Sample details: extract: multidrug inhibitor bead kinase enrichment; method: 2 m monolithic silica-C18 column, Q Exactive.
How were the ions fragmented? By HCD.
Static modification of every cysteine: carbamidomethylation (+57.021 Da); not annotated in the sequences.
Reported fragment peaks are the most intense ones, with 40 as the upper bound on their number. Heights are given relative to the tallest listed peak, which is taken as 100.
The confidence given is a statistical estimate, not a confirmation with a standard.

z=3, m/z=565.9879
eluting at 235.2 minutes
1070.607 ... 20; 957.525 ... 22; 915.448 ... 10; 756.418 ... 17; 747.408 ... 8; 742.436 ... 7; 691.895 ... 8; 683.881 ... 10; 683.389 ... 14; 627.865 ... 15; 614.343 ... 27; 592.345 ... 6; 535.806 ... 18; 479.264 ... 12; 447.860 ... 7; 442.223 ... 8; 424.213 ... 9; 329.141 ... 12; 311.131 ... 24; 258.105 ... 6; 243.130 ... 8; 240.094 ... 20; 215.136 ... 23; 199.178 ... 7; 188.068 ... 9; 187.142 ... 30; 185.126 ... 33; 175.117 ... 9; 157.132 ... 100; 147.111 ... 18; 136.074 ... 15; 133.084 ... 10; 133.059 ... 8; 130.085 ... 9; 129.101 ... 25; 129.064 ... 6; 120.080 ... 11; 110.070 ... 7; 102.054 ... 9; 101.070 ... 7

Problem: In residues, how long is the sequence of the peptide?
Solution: A total of 15 residues.

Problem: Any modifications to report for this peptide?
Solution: No, there is none to report.

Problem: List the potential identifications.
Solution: ALEQAIISQKPQLEK [99%]

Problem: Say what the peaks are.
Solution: y1 = 147.111, y5 = 614.343, y6 = 742.436, y8 = 957.525, y8++ = 479.264, y9 = 1070.607, y9++ = 535.806, y10++ = 592.345, y11++ = 627.865, y12++ = 691.895, y13++ = 756.418, b2 = 185.126, b4 = 442.223, y1-H2O = 129.101, y1-NH3 = 130.085, y13-H2O++ = 747.408, b4-H2O = 424.213, a2 = 157.132, internal LE-CO = 215.136, internal EQ-H2O = 240.094, internal LE = 243.130, internal EQ = 258.105, internal EQA-H2O = 311.131, internal EQA = 329.141, Imm-Q = 101.070, Imm-E = 102.054

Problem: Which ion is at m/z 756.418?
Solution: The m/z 756.418 peak is y13++, meaning the last 13 residues (EQAIISQKPQLEK), charge 2+.

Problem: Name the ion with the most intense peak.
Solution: m/z 157.132, ion a2, the first 2 residues (AL), charge 1+, minus CO.

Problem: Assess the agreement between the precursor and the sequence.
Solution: Theoretical m/z 565.9928; mass error -8.7 ppm.